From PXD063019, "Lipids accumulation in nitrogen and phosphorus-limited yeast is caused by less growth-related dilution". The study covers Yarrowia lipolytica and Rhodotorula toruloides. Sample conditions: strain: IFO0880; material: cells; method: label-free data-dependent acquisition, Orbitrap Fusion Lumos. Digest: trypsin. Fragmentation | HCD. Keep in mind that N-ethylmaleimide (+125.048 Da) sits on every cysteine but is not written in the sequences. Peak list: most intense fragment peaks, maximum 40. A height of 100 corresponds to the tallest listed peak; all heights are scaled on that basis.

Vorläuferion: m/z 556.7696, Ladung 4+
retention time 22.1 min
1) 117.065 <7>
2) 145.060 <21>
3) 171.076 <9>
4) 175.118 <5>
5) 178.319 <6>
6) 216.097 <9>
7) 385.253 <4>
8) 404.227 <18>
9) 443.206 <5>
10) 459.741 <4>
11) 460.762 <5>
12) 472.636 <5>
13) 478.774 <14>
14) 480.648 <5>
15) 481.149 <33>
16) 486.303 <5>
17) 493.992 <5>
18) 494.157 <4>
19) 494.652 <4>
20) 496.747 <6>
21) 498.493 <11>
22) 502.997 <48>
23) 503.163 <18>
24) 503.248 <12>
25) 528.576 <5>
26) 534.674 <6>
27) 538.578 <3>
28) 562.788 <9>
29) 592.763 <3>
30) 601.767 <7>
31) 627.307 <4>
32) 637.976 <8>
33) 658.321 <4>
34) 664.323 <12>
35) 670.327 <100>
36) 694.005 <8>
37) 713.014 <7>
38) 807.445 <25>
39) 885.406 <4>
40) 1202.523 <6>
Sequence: SGAPGRPSSSSESTEPSHTPLR
Confidence: 0.90
Mods: none; Molecular formula: C90H146N30O36; Monoisotopic mass: 2223.0516 Da; Intensity explained: 62%; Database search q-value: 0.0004; Source protein: Amino acid permease-domain containing protein (AAT19DRAFT_11625, A0A2S9ZW53)
Annotated peaks:
117.07 → a2
145.06 → b2
175.12 → y1
216.10 → b3
385.25 → y3
404.23 → y7++
459.74 → y8-H2O++
486.30 → y4
503.00 → y19++++
503.25 → y19++++ 13C
562.79 → y10++
627.31 → y11++
637.98 → y18+++
670.33 → y19+++
694.01 → y20+++
713.01 → y21+++
807.45 → y7